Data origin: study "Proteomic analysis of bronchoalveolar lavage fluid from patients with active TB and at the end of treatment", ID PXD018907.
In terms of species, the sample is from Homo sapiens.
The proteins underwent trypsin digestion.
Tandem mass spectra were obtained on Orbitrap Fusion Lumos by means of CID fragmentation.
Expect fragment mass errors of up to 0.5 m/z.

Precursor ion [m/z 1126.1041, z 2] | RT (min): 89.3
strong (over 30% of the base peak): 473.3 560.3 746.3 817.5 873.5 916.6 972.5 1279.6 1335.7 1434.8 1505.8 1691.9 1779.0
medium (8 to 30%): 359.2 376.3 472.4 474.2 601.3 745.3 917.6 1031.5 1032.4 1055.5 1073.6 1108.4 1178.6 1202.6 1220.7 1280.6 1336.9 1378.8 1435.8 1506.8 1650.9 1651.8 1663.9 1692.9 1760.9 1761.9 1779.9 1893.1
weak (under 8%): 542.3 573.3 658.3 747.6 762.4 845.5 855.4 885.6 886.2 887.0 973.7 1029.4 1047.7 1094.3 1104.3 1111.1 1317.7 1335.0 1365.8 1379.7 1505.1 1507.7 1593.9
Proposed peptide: (tmt)-EIEGSQVTFDVAWSPK(tmt)
Posterior probability: 99%
Alternatives: none found
Molecular formula: C97[13C]8H161N21[15N]2O31
Calculated mass: 2250.1938 Da
Cleavages seen: 15 of 15
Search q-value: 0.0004
Species: Homo sapiens
Neutral mass: 2250.194 Da
Fragment assignments:
ion	m/z
y1	376.3
y2	473.3
y3	560.3
y4	746.3
y5	817.5
y6	916.6
y7	1031.5
y8	1178.6
y9	1279.6
y10	1378.8
y11	1506.8
y12	1593.9
y13	1650.9
y14	1779.9
y15	1893.1
b1	359.2
b2	472.4
b3	601.3
b4	658.3
b5	745.3
b6	873.5
b7	972.5
b8	1073.6
b9	1220.7
b10	1335.7
b11	1434.8
b12	1505.8
b13	1691.9
b14	1779.0
y3-H2O	542.3
b6-H2O	855.4
b8-H2O	1055.5
b9-H2O	1202.6
b10-H2O	1317.7
b14-H2O	1760.9
a3	573.3
a6	845.5
a13	1663.9
y2 13C	474.2
y6 13C	917.6
b7 13C	973.7
y7 13C	1032.4
y9 13C	1280.6
b10 13C	1336.9
y10 13C	1379.7
b11 13C	1435.8
y11 13C	1507.7
y13 13C	1651.8
b13 13C	1692.9